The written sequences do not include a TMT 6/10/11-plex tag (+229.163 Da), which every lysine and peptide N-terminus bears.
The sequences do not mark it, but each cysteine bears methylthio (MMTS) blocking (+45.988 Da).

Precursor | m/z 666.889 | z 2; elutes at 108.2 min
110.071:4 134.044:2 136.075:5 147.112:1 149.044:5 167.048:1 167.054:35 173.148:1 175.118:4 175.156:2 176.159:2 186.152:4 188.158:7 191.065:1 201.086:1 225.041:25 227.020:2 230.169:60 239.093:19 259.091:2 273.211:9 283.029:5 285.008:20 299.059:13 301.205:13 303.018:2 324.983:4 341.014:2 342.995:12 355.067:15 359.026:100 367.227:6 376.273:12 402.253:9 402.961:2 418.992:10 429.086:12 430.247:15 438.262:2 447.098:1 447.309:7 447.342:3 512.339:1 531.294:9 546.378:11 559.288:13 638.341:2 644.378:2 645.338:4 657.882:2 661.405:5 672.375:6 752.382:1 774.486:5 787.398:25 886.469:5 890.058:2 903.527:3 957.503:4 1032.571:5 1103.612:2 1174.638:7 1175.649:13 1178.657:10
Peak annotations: intact tag = 230.169 | a1 = 273.211 | b1 = 301.205 | y1 = 376.273 | a2 = 402.253 | b2 = 430.247 | y2 = 447.309 | a3 = 531.294 | y3 = 546.378 | b3 = 559.288 | y4-NH3 = 644.378 | p-H2O^2 = 657.882 | y4 = 661.405 | b4 = 672.375 | y5 = 774.486 | b5 = 787.398 | b6 = 886.469 | y6 = 903.527 | b7 = 957.503 | y7 = 1032.571
Putative peptide: AEEIDVAK
Estimated probability: 0.99
Modifications: only the fixed ones
Bonds covered: 7 of 7
Precursor neutral mass: 1331.763 Da
Order not fixed by the main ion series: none

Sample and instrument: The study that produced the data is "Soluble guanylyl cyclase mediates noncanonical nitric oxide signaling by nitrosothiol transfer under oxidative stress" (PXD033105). The study covers Mus musculus and Rattus norvegicus. Protease: trypsin. The instrument used was Q Exactive HF.